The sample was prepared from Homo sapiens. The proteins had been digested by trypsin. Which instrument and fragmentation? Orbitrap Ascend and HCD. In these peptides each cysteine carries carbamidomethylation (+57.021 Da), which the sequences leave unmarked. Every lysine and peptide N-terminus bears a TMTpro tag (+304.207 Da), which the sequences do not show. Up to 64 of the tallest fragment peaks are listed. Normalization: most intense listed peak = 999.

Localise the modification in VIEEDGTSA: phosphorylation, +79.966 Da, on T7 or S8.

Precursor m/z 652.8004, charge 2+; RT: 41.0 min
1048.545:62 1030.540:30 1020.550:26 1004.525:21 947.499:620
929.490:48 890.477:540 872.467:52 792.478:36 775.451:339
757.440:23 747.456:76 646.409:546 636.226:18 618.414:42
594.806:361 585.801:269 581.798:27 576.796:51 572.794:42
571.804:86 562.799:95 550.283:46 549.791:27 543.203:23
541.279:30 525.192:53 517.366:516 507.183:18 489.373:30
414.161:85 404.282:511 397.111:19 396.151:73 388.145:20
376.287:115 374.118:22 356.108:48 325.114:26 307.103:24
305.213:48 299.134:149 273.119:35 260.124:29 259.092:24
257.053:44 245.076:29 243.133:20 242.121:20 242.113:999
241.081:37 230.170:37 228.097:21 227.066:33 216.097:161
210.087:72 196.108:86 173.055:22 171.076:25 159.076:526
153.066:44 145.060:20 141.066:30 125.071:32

Agreement with y2+ at 257.053 and b7+ at 1048.545 is found for S8 but not for T7. S8 is the site: VIEEDGTS(ph)A.

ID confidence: 0.99
Matched peaks:
947.499  b6+
646.409  b3+
890.477  b5+
159.076  y2-H3PO4+
517.366  b2+
404.282  b1+
775.451  b4+
376.287  a1+
747.456  a4+
1048.545  b7+
872.467  b5-H2O+
929.490  b6-H2O+
305.213  tag ion
356.108  internal-EED-H2O
257.053  y2+
618.414  a3+
241.081  internal-EE-H2O
227.066  internal-ED-H2O
1030.540  b7-H2O+
489.373  a2+
245.076  internal-ED
260.124  y3-H3PO4+
1020.550  a7+
259.092  internal-EE
757.440  b4-H2O+
173.055  internal-DG
374.118  internal-EED
243.133  internal-IE
145.060  internal-DG-CO
397.111  y4-H2O+